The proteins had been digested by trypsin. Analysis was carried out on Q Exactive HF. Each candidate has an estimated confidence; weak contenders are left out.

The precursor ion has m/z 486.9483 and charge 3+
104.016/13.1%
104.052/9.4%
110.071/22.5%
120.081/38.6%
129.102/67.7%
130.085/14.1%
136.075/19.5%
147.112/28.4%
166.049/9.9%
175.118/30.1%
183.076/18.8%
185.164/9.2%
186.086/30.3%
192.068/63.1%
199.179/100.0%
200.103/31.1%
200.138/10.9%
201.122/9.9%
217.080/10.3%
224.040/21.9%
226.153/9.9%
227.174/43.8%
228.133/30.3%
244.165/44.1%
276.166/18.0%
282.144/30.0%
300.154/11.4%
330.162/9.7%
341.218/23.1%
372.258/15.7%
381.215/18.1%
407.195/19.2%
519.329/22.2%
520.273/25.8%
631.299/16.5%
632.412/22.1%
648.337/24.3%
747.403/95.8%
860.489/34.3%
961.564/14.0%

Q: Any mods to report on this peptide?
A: No reportable modification.

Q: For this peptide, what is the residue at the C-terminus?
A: K, that is, lysine.

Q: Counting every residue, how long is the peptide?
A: Peptide length = 13 residues.

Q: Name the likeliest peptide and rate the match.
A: AQANLSEILFKPK
Assignment confidence: 0.99
Also possible: none close

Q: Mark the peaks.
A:
- 129.102: y(1)-H2O
- 244.165: y(2)
- 120.081: imm(F)
- 200.103: b(2)
- 147.112: y(1)
- 519.329: y(4)
- 632.412: y(5)
- 183.076: b(2)-NH3
- 372.258: y(3)
- 130.085: y(1)-NH3
- 961.564: y(8)
- 226.153: y(2)-H2O
- 330.162: int. LSE

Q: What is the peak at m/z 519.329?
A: Peak m/z 519.329 -> y(4): the last 4 residues (FKPK), charge 1+.

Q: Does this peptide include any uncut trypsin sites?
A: The peptide contains none.

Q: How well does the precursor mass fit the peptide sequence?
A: Error in ppm: -0.8 (calculated m/z 486.9487).